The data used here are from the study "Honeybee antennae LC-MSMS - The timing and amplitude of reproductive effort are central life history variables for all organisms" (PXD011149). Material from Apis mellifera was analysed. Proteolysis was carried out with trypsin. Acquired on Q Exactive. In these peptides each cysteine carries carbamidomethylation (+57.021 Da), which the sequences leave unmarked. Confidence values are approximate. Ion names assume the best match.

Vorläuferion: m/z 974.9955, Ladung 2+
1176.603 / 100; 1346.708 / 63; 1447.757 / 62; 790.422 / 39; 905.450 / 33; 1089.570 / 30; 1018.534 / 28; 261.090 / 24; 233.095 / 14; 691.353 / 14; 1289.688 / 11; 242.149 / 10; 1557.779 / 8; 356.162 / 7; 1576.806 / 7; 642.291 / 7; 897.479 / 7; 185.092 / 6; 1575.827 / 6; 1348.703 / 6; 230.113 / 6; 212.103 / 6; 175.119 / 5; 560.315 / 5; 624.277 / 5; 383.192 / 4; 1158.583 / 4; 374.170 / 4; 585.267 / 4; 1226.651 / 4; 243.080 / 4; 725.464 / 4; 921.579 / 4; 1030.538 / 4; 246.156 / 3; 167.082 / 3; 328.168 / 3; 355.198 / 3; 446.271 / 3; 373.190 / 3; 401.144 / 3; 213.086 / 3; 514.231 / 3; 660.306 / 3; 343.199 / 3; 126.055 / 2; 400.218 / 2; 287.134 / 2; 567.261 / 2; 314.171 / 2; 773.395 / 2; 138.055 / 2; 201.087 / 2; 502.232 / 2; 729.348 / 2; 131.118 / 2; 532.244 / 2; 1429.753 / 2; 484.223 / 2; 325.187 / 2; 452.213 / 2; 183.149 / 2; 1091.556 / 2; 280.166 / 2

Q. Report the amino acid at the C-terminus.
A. Arginine, R.

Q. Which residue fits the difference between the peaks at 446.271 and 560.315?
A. That is a gap of 114.044, so it matches asparagine (N) (residue mass 114.043).

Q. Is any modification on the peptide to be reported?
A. Modifications to report: none.

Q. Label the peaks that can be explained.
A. y1 175.119, y2 246.156, y4 446.271, y5 560.315, y6 691.353, y7 790.422, y8 905.450, y9 1018.534, y10 1089.570, y11 1176.603, y12 1289.688, y13 1346.708, y14 1447.757, y15 1575.827, b2 261.090, b3 374.170, b4 502.232, b6 660.306, y11-H2O 1158.583, y14-H2O 1429.753, b2-H2O 243.080, b3-H2O 356.162, b4-H2O 484.223, b5-H2O 585.267, b6-H2O 642.291, a2 233.095, internal QT-H2O 212.103, internal QT 230.113, internal IQ 242.149, internal QTG 287.134, internal IQT-H2O 325.187, internal IQT 343.199, internal MIQ 373.190, internal IQTG 400.218

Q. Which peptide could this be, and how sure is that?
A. EMIQTGISAIDVMNSIAR 99%

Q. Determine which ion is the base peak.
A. The m/z 1176.603 peak is y11, meaning the last 11 residues (SAIDVMNSIAR), charge 1+.

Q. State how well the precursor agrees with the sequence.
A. Referenced to the computed m/z of 974.9952, the error is +0.3 ppm.